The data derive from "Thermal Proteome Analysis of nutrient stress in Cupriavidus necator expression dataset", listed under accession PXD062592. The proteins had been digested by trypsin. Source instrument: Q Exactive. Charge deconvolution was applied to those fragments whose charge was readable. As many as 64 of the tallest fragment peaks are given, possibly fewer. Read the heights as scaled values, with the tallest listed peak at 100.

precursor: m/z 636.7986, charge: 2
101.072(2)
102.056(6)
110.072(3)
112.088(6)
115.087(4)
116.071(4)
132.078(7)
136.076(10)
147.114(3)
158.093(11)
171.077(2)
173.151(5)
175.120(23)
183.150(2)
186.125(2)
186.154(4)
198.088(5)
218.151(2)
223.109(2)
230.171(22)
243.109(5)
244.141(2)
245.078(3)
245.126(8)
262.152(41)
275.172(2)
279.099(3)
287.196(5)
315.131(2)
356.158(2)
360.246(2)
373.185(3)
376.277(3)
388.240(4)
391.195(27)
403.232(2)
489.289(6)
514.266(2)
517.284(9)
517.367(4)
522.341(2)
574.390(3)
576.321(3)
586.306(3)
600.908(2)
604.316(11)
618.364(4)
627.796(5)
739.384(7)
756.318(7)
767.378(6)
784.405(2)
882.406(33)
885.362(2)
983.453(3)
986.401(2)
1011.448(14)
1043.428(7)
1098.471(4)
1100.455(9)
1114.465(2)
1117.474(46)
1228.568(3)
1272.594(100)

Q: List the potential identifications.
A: [TMT6plex]-GTESYDESR 99%

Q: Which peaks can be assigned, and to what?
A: 102.06 = imm E, 112.09 = imm R-NH3, 136.08 = imm Y, 158.09 = y1-NH3+, 175.12 = y1+, 230.17 = tag ion, 244.14 = y2-H2O+, 245.08 = int. DE, 245.13 = y2-NH3+, 262.15 = y2+, 279.10 = int. YD, 287.20 = b1+, 360.25 = a2+, 373.19 = y3-H2O+, 388.24 = b2+, 391.20 = y3+, 489.29 = a3+, 517.28 = b3+, 576.32 = a4+, 586.31 = b4-H2O+, 604.32 = b4+, 627.80 = prec-H2O++, 739.38 = a5+, 756.32 = y6+, 767.38 = b5+, 882.41 = b6+, 885.36 = y7+, 983.45 = a7+, 986.40 = y8+, 1011.45 = b7+, 1098.47 = b8+, 1272.59 = prec+